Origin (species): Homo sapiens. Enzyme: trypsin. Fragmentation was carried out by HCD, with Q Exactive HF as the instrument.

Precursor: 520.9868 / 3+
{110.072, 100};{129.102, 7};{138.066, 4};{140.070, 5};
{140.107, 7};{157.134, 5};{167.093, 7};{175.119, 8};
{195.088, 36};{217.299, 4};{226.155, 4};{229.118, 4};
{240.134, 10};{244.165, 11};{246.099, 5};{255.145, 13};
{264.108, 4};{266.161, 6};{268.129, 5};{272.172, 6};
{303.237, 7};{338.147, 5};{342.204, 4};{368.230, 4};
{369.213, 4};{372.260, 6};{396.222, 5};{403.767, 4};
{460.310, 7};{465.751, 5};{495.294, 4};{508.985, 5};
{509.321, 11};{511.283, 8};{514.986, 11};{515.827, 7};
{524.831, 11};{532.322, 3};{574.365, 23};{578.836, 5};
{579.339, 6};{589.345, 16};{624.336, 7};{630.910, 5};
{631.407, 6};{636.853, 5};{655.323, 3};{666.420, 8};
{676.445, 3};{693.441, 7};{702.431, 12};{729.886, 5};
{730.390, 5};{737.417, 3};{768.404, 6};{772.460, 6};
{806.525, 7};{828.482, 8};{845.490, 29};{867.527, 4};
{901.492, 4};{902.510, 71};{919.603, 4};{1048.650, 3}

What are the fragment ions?
244.17 y2 +PK, 372.26 y3 +K, 509.32 y4 +H, 693.44 y5 +K(+56.03), 806.53 y6 +L, 403.77 y6^2, 919.60 y7 +L, 460.31 y7^2, 1048.65 y8 +E, 524.83 y8^2, 574.37 y9^2 +V, 630.91 y10^2 +L, 666.42 y11^2 +A, 129.10 y1-H2O, 226.16 y2-H2O, 515.83 y8-H2O^2, 396.22 b4-H2O, 495.29 b5-H2O, 624.34 b6-H2O, 737.42 b7-H2O, 514.99 parent-H2O^3, 342.20 internal LVE, 110.07 imm. H, 631.41 y10^2 iso1

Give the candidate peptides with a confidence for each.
{"QTALVELLK(+56.03)HKPK": "high"}